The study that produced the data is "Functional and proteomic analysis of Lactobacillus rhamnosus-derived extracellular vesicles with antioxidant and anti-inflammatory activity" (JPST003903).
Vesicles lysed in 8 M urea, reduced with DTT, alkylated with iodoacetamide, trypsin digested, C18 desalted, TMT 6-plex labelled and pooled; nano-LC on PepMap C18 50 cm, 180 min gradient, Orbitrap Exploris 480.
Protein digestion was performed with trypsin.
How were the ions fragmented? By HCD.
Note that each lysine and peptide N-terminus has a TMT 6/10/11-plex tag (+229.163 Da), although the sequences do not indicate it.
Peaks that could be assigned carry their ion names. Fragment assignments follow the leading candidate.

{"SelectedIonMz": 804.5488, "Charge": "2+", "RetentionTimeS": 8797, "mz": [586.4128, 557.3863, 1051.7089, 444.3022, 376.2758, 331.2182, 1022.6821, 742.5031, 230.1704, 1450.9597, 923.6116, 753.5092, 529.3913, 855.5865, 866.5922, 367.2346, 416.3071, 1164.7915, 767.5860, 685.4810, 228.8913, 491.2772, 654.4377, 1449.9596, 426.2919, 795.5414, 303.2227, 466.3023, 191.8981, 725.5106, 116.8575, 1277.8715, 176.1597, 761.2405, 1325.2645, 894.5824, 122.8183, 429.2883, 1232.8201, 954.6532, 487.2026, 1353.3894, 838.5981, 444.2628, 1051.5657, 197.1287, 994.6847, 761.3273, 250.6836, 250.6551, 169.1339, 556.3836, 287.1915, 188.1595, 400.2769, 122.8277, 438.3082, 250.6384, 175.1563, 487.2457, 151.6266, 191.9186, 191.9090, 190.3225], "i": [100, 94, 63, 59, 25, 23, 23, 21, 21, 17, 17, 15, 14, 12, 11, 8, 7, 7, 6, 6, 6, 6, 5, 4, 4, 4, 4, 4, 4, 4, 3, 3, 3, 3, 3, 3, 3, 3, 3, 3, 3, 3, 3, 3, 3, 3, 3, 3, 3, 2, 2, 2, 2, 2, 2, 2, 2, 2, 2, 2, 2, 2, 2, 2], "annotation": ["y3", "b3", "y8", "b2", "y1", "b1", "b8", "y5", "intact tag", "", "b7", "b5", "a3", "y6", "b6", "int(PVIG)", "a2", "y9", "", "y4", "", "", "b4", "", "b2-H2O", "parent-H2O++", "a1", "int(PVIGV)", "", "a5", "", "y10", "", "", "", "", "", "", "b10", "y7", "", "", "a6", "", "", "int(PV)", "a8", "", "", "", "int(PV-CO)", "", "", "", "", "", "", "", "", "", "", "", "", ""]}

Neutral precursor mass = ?
Evaluating 2 × (m/z − 1.00728) gives 1607.083 Da.

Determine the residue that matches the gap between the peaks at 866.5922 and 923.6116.
Taking the difference yields 57.0194, in agreement with glycine (G), residue mass 57.0215.

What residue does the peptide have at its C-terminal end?
K, that is, lysine.

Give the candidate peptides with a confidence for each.
TLLPVIGVPIK
Probability correct: 0.99
Lower-ranked matches: none

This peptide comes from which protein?
N5-carboxyaminoimidazole ribonucleotide mutase (purE, A0A7Y7QFD8), residues 78 to 88.

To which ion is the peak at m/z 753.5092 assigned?
Ion: b5. m/z: 753.5092. Corresponds to the first 5 residues (TLLPV), charge 1+.